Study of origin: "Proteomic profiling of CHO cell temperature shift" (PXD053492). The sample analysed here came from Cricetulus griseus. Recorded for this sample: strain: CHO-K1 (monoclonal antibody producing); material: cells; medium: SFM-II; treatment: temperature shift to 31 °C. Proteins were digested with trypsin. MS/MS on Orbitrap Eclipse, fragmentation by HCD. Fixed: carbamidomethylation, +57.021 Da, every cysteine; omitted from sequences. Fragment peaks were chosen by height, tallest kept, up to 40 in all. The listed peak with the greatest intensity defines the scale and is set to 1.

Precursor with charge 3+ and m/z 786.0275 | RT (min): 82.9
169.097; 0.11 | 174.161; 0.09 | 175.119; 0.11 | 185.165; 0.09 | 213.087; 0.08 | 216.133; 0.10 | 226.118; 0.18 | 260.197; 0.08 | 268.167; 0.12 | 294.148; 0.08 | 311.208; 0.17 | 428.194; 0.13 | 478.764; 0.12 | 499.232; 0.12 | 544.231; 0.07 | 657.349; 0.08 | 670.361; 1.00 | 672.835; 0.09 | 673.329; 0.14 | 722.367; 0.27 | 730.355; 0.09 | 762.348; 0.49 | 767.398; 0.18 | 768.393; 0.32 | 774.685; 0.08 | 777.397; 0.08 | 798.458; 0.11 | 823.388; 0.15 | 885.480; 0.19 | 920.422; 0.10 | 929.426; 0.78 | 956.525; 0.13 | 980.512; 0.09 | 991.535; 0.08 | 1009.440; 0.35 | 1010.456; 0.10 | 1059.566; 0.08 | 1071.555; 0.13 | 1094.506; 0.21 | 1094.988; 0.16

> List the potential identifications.
APGLCPDWDSWDASKPVNNAR
Confidence: 0.99

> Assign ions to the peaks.
169.10 b2; 175.12 y1; 213.09 int PD; 216.13 int SK; 226.12 b3; 268.17 int PGL; 428.19 int PGLC; 478.76 y9^2; 499.23 b5; 670.36 y6; 672.84 y12^2; 730.36 y13^2; 762.35 y20^3; 798.46 y7; 823.39 y14^2; 885.48 y8; 920.42 y16-H2O^2; 929.43 y16^2; 956.53 y9; 1009.44 y17^2; 1071.56 y10; 1094.51 y19^2